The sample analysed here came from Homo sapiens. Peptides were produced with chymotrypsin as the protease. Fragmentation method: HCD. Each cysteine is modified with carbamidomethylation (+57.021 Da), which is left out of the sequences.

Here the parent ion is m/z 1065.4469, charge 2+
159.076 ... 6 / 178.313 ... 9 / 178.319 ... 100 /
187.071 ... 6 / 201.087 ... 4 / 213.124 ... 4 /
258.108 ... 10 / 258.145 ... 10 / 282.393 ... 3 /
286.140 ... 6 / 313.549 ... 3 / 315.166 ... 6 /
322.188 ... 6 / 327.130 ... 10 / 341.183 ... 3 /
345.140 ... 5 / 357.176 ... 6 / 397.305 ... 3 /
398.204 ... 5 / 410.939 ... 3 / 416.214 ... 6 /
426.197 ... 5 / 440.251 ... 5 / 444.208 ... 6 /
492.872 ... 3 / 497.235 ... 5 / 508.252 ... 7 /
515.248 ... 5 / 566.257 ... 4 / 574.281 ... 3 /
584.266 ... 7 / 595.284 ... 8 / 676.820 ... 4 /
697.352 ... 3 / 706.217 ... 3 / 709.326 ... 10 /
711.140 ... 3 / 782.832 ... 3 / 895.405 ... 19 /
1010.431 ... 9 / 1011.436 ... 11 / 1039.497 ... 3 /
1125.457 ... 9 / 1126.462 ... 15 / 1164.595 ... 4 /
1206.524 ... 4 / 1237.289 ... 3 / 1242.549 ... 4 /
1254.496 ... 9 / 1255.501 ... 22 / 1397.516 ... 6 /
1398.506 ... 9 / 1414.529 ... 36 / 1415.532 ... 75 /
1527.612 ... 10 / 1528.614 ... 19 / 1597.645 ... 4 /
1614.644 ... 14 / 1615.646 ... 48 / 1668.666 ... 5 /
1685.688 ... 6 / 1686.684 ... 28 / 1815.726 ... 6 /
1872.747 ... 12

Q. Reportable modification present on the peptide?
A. Negative.

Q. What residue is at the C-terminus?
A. Phenylalanine, symbol F.

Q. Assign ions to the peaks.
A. y2 +RF at 322.188; y4 +GE at 508.252; y5 +S at 595.284; y8 +DDW at 1011.436; y9 +D at 1126.462; y10 +E at 1255.501; y11 +C at 1415.532; y12 +I at 1528.614; y13 +S at 1615.646; y14 +A at 1686.684; y15 +E at 1815.726; y16 +G at 1872.747; b2 +SA at 159.076; b3 +V at 258.145; b4 +G at 315.166; b5 +E at 444.208; b6 +A at 515.248; y11-H2O at 1397.516; y11-NH3 at 1398.506; y13-H2O at 1597.645; y14-H2O at 1668.666; b5-H2O at 426.197; b6-H2O at 497.235; b7-H2O at 584.266; b8-H2O at 697.352; a5 at 416.214; int GE at 187.071; int EA at 201.087; int GEA at 258.108; int VGE at 286.140; int GEAS at 345.140; int AVGE at 357.176

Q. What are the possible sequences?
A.
  SAVGEASICEDDDWSGERF (strong, 90%)

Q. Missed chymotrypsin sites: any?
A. 1 left uncut: after W14.

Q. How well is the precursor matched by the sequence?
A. By calculation the m/z is 1065.4395, which means an error of +7.0 ppm.